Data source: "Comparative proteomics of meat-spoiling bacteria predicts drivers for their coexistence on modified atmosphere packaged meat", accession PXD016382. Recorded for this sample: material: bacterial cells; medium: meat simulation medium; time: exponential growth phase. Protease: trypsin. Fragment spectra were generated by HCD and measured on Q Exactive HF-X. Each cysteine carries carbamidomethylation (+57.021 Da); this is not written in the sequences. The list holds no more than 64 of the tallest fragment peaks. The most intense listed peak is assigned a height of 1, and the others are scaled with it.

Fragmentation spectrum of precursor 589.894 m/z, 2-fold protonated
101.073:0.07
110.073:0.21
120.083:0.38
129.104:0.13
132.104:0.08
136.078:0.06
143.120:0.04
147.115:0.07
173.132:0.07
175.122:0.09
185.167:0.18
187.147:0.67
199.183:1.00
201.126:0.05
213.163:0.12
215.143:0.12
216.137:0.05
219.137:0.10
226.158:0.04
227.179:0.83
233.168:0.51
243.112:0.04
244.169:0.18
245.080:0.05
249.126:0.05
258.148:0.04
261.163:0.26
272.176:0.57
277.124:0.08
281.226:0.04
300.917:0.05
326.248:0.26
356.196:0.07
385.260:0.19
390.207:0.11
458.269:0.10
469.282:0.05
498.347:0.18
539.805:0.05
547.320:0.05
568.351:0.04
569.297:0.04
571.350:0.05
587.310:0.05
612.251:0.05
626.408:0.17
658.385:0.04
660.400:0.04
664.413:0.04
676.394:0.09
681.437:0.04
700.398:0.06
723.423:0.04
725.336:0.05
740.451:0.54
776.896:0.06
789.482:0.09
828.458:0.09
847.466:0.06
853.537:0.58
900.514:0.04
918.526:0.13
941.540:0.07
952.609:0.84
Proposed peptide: LIVLNQLIPR (prob. 0.99)
Calculated mass: 1177.7547 Da
Intensity explained: 56%
Bond coverage: 8 of 9
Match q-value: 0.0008
Neutral mass: 1177.773 Da
Order taken from the database: none
Ions assigned:
y1: 175.122
y2: 272.176
y3: 385.260
y4: 498.347
y5: 626.408
y6: 740.451
y7: 853.537
y8: 952.609
b2: 227.179
b3: 326.248
b6: 681.437
y6-17: 723.423
b6-17: 664.413
a2: 199.183
int(IV-28): 185.167
int(IV): 213.163
int(NQ): 243.112
int(LNQ): 356.196
int(LNQL): 469.282
immonium Q: 101.073